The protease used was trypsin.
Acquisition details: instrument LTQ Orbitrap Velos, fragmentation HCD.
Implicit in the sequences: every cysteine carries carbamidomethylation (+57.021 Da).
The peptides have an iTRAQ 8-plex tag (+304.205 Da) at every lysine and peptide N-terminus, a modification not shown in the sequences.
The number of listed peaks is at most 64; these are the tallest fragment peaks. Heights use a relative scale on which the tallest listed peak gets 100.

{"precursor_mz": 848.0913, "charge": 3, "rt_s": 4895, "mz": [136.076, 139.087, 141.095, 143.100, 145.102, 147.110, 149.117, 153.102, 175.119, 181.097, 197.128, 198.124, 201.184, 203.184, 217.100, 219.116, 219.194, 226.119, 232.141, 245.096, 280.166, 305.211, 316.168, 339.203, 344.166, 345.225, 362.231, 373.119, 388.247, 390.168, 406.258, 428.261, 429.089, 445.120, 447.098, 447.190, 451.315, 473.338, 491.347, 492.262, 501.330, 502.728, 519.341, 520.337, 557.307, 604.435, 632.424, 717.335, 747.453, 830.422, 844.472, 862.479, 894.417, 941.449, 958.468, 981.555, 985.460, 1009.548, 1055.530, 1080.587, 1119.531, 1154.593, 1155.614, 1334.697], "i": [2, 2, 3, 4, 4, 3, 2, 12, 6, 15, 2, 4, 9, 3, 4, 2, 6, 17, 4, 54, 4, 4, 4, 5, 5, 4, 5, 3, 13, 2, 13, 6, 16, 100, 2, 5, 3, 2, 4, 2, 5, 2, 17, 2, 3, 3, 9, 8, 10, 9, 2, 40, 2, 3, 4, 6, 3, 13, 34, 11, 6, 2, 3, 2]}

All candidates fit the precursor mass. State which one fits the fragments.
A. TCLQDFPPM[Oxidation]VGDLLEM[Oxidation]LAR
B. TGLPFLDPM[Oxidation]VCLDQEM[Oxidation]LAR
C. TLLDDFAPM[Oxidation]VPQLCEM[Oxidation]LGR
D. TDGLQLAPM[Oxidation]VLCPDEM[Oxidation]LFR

Option C. For the b and y ions, the match counts are 2 for A, 2 for B, 13 for C and 2 for D.

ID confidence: secure
Fragment assignments: 862.479 -> b5 | 1055.530 -> y9-CH4SO | 519.341 -> b2 | 1009.548 -> b6 | 406.258 -> b1 | 1080.587 -> b7 | 747.453 -> b4 | 632.424 -> b3 | 830.422 -> y7-CH4SO | 717.335 -> y6-CH4SO | 428.261 -> y4-CH4SO | 1119.531 -> y9 | 981.555 -> a6 | 175.119 -> y1 | 344.166 -> int PM[Oxidation]V | 339.203 -> int PQL | 501.330 -> b2-H2O | 447.190 -> int EM[Oxidation]LG | 491.347 -> a2 | 958.468 -> y8-CH4SO | 316.168 -> int FAP | 232.141 -> y2 | 305.211 -> tag ion | 345.225 -> y3 | 604.435 -> a3 | 557.307 -> y5-CH4SO | 1155.614 -> y10-CH4SO isotope | 844.472 -> b5-H2O | 492.262 -> y4 | 1154.593 -> y10-CH4SO | 520.337 -> b2 isotope | 390.168 -> int EM[Oxidation]L | 894.417 -> y7 | 502.728 -> y8-H2O++